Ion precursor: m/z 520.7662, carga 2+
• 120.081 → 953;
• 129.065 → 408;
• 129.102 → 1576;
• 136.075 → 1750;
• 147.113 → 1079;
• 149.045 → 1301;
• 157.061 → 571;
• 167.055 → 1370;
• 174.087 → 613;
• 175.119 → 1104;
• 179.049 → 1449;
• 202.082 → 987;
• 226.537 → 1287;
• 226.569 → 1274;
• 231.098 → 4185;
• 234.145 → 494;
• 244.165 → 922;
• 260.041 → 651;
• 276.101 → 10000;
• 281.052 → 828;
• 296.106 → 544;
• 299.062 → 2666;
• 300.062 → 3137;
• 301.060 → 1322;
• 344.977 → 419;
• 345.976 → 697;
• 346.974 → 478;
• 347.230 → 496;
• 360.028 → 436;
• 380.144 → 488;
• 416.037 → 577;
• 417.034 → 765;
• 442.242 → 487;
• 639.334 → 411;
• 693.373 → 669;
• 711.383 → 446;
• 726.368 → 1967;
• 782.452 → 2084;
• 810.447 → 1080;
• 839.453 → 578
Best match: NSISYELSK
ID confidence: secure, 99%
Error: -0.7 ppm
Matched intensity: 19%
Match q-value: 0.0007
Organism: Fervidobacterium changbaicum
Order not shown by the fragments: N1-S2, Y5-E6
What each peak is: y1-H2O+ (129.102), imm(Y) (136.075), y1+ (147.113), a2+ (174.087), b2+ (202.082), y2+ (234.145), y3+ (347.230), y5+ (639.334), y6+ (726.368), y7+ (839.453)

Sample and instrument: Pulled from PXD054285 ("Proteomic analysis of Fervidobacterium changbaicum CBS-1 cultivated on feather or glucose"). This one is from Fervidobacterium changbaicum. Sample details: strain: CBS-1; genome: CP026721. Proteins were digested with trypsin. The mass spectrometer was Orbitrap Exploris 480.